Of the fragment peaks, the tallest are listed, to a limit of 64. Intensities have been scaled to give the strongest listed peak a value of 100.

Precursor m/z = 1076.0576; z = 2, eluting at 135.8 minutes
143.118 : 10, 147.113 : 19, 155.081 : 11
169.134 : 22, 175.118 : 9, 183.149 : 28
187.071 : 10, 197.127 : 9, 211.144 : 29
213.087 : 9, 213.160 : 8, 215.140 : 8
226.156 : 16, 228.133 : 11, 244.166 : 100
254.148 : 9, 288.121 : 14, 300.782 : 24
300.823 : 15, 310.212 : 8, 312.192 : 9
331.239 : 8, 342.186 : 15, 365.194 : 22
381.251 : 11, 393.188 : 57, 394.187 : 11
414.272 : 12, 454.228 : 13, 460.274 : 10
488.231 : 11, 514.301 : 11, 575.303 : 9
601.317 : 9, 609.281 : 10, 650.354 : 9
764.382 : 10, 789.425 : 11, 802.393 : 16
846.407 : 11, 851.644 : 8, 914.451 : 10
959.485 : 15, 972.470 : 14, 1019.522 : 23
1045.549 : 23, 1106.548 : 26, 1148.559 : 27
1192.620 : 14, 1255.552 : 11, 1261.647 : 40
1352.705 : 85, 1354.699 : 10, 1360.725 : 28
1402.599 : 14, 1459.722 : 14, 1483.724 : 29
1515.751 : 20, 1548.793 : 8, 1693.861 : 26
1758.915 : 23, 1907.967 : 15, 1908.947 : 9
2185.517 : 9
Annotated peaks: {"y1+": 147.113, "y2-H2O+": 226.156, "a2+": 228.133, "y2+": 244.166, "a3+": 365.194, "b3+": 393.188, "internal PLNE": 454.228, "y4+": 488.231, "y5+": 601.317, "y6+": 764.382, "b7+": 846.407, "b8+": 959.485, "y9+": 1045.549, "b9+": 1106.548, "y10+": 1192.620, "y13+": 1548.793, "y15+": 1758.915, "b16+": 1907.967}
Candidates:
1) (+27.99)-NLHPLNELFPLAYIEDPK (65%)

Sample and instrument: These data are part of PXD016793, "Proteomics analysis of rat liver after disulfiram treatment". Species of origin: Rattus norvegicus. Sample conditions: strain: Sprague-Dawley; material: liver; treatment: none (standard diet alone); dose: 0 mg/kg body weight; medium: standard diet; time: 12 weeks. The protease used was trypsin. MS instrument: Q Exactive | fragmentation: HCD.